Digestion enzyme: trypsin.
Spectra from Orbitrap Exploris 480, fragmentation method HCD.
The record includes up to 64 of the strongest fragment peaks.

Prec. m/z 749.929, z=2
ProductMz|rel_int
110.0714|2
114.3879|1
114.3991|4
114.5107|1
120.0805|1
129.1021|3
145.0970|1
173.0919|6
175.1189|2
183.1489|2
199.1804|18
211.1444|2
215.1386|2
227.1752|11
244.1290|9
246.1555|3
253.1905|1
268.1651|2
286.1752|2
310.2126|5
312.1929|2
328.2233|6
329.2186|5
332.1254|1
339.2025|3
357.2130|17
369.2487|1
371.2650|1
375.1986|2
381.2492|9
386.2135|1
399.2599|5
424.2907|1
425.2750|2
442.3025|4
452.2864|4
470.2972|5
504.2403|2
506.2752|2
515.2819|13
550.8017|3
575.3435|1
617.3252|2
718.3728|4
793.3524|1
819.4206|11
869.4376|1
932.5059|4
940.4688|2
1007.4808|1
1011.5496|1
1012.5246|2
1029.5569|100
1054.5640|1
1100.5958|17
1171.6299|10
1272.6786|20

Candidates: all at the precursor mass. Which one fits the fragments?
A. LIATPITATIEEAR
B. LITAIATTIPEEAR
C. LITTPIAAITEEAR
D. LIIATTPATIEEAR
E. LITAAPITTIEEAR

(E)

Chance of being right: 99%
Ion assignments:
175.1189,y1
246.1555,y2
375.1986,y3
504.2403,y4
617.3252,y5
718.3728,y6
819.4206,y7
932.5059,y8
1029.5569,y9
515.2819,y9^2
1100.5958,y10
550.8017,y10^2
1171.6299,y11
1272.6786,y12
227.1752,b2
328.2233,b3
399.2599,b4
470.2972,b5
1011.5496,y9-H2O
1012.5246,y9-NH3
506.2752,y9-H2O^2
310.2126,b3-H2O
381.2492,b4-H2O
452.2864,b5-H2O
199.1804,a2
371.2650,a4
442.3025,a5
145.0970,internal TA-CO
173.0919,internal TA
183.1489,internal PI-CO
211.1444,internal PI
215.1386,internal IT
244.1290,internal TAA
268.1651,internal ITA-H2O
286.1752,internal ITA
312.1929,internal PIT
357.2130,internal ITAA